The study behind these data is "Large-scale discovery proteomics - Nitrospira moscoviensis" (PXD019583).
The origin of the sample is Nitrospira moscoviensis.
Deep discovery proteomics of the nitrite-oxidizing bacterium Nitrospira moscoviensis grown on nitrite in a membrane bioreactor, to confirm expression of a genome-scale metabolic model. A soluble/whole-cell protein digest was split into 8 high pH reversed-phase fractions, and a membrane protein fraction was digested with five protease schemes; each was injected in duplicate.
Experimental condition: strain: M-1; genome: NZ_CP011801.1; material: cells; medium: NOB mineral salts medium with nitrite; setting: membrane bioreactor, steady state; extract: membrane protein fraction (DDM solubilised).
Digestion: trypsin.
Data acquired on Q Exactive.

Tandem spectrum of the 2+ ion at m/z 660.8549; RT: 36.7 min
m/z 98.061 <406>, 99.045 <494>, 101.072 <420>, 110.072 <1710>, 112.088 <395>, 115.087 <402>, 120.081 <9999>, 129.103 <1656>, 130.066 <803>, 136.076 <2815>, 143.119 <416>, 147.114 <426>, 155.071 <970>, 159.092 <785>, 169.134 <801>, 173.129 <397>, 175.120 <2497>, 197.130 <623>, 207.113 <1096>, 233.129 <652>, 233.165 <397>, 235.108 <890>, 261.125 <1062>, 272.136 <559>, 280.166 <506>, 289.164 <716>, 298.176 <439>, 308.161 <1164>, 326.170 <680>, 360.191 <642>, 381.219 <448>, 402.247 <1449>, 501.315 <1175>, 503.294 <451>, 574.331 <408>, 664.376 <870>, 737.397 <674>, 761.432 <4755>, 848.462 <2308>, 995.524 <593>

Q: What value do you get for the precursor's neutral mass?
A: 1319.695 Da [(m/z − 1.00728) × 2].

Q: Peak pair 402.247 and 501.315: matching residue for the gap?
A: The match is valine (V): gap 99.068, residue mass 99.068.

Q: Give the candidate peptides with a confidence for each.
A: (pyro)-QTIFSPYVLNR
Estimated probability: 99%

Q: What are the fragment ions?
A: 175.120 = y1; 289.164 = y2; 402.247 = y3; 501.315 = y4; 664.376 = y5; 761.432 = y6; 381.219 = y6^2; 848.462 = y7; 995.524 = y8; 326.170 = b3; 272.136 = y2-NH3; 308.161 = b3-H2O; 298.176 = a3; 207.113 = int FS-CO; 233.129 = int PY-CO; 235.108 = int FS; 261.125 = int PY; 360.191 = int PYV; 101.072 = immonium Q; 112.088 = immonium R-NH3; 120.081 = immonium F; 136.076 = immonium Y